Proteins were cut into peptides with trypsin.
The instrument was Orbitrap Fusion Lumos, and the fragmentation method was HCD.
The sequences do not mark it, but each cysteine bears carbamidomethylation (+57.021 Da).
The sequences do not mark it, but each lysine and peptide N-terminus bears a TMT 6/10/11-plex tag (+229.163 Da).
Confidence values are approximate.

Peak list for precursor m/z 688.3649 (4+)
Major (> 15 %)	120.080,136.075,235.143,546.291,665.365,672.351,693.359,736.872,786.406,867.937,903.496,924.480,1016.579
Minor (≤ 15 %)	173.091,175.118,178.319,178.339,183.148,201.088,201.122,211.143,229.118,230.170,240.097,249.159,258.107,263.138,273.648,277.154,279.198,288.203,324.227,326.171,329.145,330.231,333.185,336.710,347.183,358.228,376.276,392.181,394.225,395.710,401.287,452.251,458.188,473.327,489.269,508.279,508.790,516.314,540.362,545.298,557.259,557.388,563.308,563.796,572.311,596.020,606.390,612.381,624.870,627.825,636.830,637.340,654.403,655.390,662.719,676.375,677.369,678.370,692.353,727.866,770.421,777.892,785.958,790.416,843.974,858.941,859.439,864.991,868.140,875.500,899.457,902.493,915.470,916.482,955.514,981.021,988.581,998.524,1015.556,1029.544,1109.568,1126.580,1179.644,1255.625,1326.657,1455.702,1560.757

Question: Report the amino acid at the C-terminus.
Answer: The residue is arginine (R).

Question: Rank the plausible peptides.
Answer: QMGFPLIYVEAEQVEDDRLLR
Probability: 99%

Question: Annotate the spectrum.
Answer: 693.359 is b4, 867.937 is y14++, 903.496 is b6, 736.872 is y12++, 786.406 is y13++, 924.480 is y15++, 546.291 is b3, 672.351 is y11++, 136.075 is Imm-Y, 665.365 is a4, 120.080 is Imm-F, 1016.579 is b7, 235.143 is internal-YV-CO, 175.118 is y1, 183.148 is internal-PL-CO, 358.228 is b1, 557.388 is y4, 875.500 is a6, 727.866 is y12-H2O++, 211.143 is internal-PL, 981.021 is y16++, 572.311 is y9++, 1029.544 is y17++, 489.269 is b2, 249.159 is internal-IY-CO, 899.457 is y7-NH3, 336.710 is y5++, 636.830 is y10++, 790.416 is b5, 998.524 is y8-NH3, 263.138 is internal-YV, 401.287 is y3, 230.170 is tag ion, 277.154 is internal-IY, 392.181 is internal-YVE, 655.390 is y5-NH3, 563.796 is y9-NH3++, 279.198 is y4++, 324.227 is internal-PLI, 229.118 is internal-VE, 1126.580 is y9-NH3, 201.122 is internal-VE-CO, 329.145 is internal-AEQ, 1179.644 is b8, 540.362 is y4-NH3, 563.308 is y9-H2O++, 627.825 is y10-H2O++, 394.225 is y6++, 770.421 is y6-NH3, 916.482 is y7, 654.403 is y5-H2O, 1326.657 is y11-NH3, 777.892 is y13-NH3++, 288.203 is y2, 240.097 is internal-EQ-H2O, 1015.556 is y8, 988.581 is a7, 458.188 is internal-EAEQ, 1255.625 is y10-NH3, 508.279 is y8++, 1455.702 is y12-NH3, 915.470 is y15-H2O++, 173.091 is internal-EA-CO, 258.107 is internal-EQ, 201.088 is internal-EA, 330.231 is a1

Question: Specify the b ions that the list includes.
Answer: b1, b2, b3, b4, b5, b6, b7 and b8.